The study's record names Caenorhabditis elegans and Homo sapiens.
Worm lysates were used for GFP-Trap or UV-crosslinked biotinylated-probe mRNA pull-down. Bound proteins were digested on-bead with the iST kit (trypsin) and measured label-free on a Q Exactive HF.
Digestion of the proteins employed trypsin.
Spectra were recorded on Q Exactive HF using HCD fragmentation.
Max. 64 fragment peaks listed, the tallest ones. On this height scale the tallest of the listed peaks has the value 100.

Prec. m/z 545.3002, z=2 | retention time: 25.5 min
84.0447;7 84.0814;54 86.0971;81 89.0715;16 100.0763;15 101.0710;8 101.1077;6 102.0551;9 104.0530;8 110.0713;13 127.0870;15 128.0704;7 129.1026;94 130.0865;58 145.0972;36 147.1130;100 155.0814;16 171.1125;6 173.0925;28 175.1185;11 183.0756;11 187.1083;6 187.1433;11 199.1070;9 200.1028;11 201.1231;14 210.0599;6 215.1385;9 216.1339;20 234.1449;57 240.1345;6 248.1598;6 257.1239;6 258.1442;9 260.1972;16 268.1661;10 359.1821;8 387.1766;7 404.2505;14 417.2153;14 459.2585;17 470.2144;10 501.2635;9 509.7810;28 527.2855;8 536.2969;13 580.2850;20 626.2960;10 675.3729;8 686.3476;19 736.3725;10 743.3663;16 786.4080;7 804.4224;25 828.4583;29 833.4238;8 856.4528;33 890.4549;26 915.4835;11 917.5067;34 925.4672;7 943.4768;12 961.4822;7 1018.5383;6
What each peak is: 147.1130: y1, 129.1026: y1-H2O, 86.0971: imm. L/I, 130.0865: y1-NH3, 234.1449: y2, 84.0814: imm. K-NH3, 145.0972: a2, 917.5067: y8, 856.4528: b8, 828.4583: a8, 509.7810: y9^2, 173.0925: b2, 804.4224: y7, 216.1339: y2-H2O, 686.3476: b6, 459.2585: y8^2, 743.3663: b7, 155.0814: b2-H2O, 201.1231: LS internal, 404.2505: y4, 536.2969: parent-H2O^2, 943.4768: b9, 187.1433: TI-CO internal, 268.1661: b3-H2O, 501.2635: y5-H2O, 102.0551: imm. E, 258.1442: GLS internal, 215.1385: TI internal, 675.3729: y6, 84.0447: imm. E-H2O, 925.4672: b9-H2O, 786.4080: y7-H2O, 101.1077: imm. K, 171.1125: GL internal, 240.1345: GLS-H2O internal
Peptide call: ATIERDGLSK, probability 99%
Modifications: none
Chemical formula: C45H80N14O17
Calculated mass: 1088.5826 Da
Error: +3.0 ppm
Share of listed intensity explained: 74%
Taxon: Caenorhabditis elegans